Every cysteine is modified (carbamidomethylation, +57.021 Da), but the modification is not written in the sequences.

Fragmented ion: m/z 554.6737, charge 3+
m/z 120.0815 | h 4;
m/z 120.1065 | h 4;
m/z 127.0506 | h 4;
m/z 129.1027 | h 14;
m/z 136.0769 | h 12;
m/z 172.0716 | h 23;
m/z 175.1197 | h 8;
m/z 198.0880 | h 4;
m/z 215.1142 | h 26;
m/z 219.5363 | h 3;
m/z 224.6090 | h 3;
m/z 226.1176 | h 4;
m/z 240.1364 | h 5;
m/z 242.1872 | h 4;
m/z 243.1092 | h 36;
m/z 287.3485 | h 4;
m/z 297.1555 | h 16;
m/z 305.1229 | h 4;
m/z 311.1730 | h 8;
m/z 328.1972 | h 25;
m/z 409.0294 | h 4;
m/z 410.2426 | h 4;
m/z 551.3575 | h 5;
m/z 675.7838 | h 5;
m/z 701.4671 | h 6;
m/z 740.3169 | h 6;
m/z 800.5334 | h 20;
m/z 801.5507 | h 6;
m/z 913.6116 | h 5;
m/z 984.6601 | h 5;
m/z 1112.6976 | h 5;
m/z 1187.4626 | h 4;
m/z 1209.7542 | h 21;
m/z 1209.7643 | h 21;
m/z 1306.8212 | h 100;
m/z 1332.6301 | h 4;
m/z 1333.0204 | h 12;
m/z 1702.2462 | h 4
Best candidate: GGGALPPGAAIVTALLKR
Assignment confidence: 99%
Modified residues: none | Explained intensity: 63% | Source protein: Fumarate reductase (BJF96_g720, A0A2J8E302) | Residues: 203-220 | Precursor neutral mass: 1660.999 Da | Order not fixed by the main ion series: G8-A9, T13-K17
Ion assignments: y13 (1306.8212); b4 (243.1092); a4 (215.1142); b3 (172.0716); y12 (1209.7643); y7 (800.5334); PGAA internal (297.1555); y1 (175.1197); y6 (701.4671); y8 (913.6116); y9 (984.6601); y11 (1112.6976); PGAAI internal (410.2426); PGA internal (226.1176); LK internal (242.1872)

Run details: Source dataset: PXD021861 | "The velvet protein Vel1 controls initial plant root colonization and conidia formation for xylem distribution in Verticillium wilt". Sample organism: Verticillium dahliae JR2. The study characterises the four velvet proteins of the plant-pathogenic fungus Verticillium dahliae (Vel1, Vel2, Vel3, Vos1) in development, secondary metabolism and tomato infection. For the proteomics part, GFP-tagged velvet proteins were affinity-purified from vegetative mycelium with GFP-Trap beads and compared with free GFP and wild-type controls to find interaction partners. The sample: strain: JR2; material: mycelium; medium: potato dextrose medium; time: 72 h growth; extract: GFP-Trap affinity pull-down. Digestion was done with trypsin. For these measurements the instrument was Q Exactive HF. Fragment m/z values are singly charged equivalents where a charge could be assigned, and as recorded otherwise.